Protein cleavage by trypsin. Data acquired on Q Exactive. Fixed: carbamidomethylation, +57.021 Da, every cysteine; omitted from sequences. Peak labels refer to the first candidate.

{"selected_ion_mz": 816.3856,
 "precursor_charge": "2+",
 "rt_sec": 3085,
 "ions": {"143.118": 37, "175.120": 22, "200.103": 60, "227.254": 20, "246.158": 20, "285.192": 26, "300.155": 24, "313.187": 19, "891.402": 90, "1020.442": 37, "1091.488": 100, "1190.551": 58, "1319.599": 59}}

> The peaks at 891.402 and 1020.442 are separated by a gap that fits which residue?
The gap is 129.040, which matches glutamate (E), residue mass 129.043.

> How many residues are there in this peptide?
16 residues.

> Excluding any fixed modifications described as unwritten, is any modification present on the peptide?
Nope.

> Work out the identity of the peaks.
175.120 -> y1 +R, 246.158 -> y2 +A, 891.402 -> y8, 1020.442 -> y9 +E, 1091.488 -> y10 +A, 1190.551 -> y11 +V, 1319.599 -> y12 +E, 200.103 -> b3 +AAG, 313.187 -> b4 +I, 285.192 -> a4, 300.155 -> int. GIE

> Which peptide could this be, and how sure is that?
#1 AAGIEVAEGVCEAEAR (99%)

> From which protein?
Riboflavin biosynthesis protein RibD (Pden_1561, A1B2B7), residues 111 to 126.

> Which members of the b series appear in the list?
b3 and b4.

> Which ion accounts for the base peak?
The peak at m/z 1091.488 is the ion y10, which here means the last 10 residues (AEGVCEAEAR), charge 1+.

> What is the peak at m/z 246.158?
The m/z 246.158 peak is y2, meaning the last 2 residues (AR), charge 1+.